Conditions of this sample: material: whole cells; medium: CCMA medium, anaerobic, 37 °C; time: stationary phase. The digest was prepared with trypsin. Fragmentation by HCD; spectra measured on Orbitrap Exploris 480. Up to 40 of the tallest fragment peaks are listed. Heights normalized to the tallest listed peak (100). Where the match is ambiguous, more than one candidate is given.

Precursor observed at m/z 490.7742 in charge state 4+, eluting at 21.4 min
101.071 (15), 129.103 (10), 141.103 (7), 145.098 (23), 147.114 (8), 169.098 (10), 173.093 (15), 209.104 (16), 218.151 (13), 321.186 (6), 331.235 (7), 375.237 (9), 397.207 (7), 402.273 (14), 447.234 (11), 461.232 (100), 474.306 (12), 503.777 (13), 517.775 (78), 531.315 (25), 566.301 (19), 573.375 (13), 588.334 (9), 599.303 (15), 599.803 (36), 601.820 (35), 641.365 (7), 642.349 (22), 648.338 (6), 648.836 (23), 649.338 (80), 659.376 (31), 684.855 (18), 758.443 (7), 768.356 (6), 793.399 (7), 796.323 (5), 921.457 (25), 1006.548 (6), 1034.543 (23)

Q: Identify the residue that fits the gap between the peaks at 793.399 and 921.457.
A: gap=128.058; residue=glutamine (Q); residue mass=128.059

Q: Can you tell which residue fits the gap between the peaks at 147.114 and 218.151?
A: A gap of 71.037 fits alanine (A), residue mass 71.037.

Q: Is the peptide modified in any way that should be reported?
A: The answer is no.

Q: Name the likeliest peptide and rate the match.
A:
1) AHVERAEQIPAVQEALAK | 99%

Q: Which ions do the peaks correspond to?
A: 147.11 -> y1, 218.15 -> y2, 331.24 -> y3, 402.27 -> y4, 531.32 -> y5, 659.38 -> y6, 758.44 -> y7, 209.10 -> b2, 793.40 -> b7, 397.21 -> b7++, 921.46 -> b8, 461.23 -> b8++, 1034.54 -> b9, 517.78 -> b9++, 566.30 -> b10++, 601.82 -> b11++, 129.10 -> y1-H2O, 641.37 -> y6-H2O, 642.35 -> y6-NH3, 321.19 -> y6-H2O++, 1006.55 -> a9, 141.10 -> PA-CO internal, 169.10 -> PA internal, 101.07 -> immonium Q

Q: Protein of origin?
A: Phosphoenolpyruvate synthase (DVU_1833, Q72B07, Nitratidesulfovibrio vulgaris), residues 777 to 794.

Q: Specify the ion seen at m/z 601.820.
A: Ion b11++ is the peak at m/z 601.820: the first 11 residues (AHVERAEQIPA), charge 2+.

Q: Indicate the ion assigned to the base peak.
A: The ion observed at m/z 461.232 is b8++. It represents the first 8 residues (AHVERAEQ), charge 2+.

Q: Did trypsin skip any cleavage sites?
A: 1 skipped, after R5.